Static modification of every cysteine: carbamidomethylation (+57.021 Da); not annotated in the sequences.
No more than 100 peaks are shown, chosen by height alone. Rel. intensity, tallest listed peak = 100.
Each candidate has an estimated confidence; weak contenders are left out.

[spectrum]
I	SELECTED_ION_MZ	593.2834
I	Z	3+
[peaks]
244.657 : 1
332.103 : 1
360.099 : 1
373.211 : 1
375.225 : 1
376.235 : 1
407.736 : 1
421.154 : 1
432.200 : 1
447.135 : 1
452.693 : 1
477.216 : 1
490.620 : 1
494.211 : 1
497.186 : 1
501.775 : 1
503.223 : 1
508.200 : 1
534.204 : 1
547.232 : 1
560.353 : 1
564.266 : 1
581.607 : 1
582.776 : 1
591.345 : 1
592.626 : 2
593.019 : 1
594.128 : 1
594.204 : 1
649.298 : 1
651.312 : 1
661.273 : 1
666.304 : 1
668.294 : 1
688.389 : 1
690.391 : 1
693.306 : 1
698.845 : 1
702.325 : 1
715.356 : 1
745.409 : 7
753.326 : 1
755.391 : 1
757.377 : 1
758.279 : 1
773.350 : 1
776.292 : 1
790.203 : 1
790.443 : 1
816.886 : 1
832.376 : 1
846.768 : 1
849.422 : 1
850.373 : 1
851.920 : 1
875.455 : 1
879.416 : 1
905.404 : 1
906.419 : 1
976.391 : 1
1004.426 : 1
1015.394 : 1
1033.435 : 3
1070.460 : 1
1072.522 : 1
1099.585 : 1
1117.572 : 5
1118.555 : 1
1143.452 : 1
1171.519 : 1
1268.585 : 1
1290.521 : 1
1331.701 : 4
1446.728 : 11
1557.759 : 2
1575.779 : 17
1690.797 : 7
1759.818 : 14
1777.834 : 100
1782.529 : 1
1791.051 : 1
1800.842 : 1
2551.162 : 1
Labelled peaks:
* 375.225 = y3 +EVK
* 244.657 = y4^2+ +L
* 688.389 = y6 +EA
* 745.409 = y7 +G
* 373.211 = y7^2+
* 501.775 = y9^2+ +KE
* 1117.572 = y10 +D
* 1331.701 = y11 +K[+86.0368]
* 1446.728 = y12 +D
* 1575.779 = y13 +E
* 1690.797 = y14 +D
* 332.103 = b3 +SDE
* 447.135 = b4 +D
* 661.273 = b5 +K[+86.0368]
* 776.292 = b6 +D
* 452.693 = b7^2+ +K
* 1033.435 = b8 +E
* 1290.521 = b11 +GEA
* 702.325 = b12^2+ +L
* 715.356 = y12-NH3^2+
* 1557.759 = y13-H2O
* 758.279 = b6-H2O
* 693.306 = b12-H2O^2+
* 1777.834 = parent
Sequence: SDEDK[+86.0368]DKEGEALEVK, 85%
PTMs: hydroxyisobutyrylation on K5 | Elemental formula: C73H120N18O33 | Calculated monoisotopic mass: 1776.8265 Da | Precursor error: +1.0 ppm

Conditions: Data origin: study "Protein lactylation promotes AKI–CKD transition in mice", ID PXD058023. Source organism: Mus musculus. Experimental condition: material: kidney. Enzymatic digestion was performed using trypsin. The spectra were recorded on timsTOF Pro. Fragment peaks have been charge-reduced to 1+ wherever their charge could be determined.